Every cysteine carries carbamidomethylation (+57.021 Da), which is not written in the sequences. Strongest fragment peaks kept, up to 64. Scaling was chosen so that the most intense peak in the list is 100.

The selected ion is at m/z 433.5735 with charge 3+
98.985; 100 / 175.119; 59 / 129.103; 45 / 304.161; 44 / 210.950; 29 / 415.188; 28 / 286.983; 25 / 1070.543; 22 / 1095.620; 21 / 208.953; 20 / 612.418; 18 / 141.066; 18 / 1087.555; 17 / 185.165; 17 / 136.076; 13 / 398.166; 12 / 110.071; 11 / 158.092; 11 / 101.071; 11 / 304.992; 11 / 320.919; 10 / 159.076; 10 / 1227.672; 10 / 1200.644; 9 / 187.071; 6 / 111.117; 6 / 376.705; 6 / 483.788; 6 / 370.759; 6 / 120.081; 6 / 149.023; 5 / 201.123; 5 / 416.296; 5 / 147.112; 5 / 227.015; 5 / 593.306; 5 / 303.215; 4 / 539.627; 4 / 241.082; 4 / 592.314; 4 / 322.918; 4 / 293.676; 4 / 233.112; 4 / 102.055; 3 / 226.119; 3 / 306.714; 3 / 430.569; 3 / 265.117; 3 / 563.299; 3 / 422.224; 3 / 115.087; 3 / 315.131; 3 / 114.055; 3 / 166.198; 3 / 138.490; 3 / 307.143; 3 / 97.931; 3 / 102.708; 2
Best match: ADQEDKPVLKR
Confidence: near certain
Alternatives: none close
Mass error: -0.3 ppm
Explained intensity: 25%
Cleavages seen: 8 of 10
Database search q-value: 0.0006
From protein: Sodium/potassium-transporting ATPase subunit alpha (NEMVEDRAFT_v1g186331, A7S6M1)
Taxon: Nematostella vectensis
Order not shown by the fragments: E4-D5, P7-V8
Fragment assignments:
mz,ion
101.071,imm Q
102.055,imm E
158.092,y1-NH3+
159.076,a2+
175.119,y1+
187.071,b2+
303.215,y2+
306.714,y5++
315.131,b3+
370.759,y6++
416.296,y3+
483.788,y8-H2O++
612.418,y5+
1095.620,y9-NH3+
1227.672,y10+

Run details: The sample was obtained from Nematostella vectensis. Protease used: trypsin. Which instrument? Q Exactive. Fragments with a clear isotope pattern were recalculated as singly charged ions.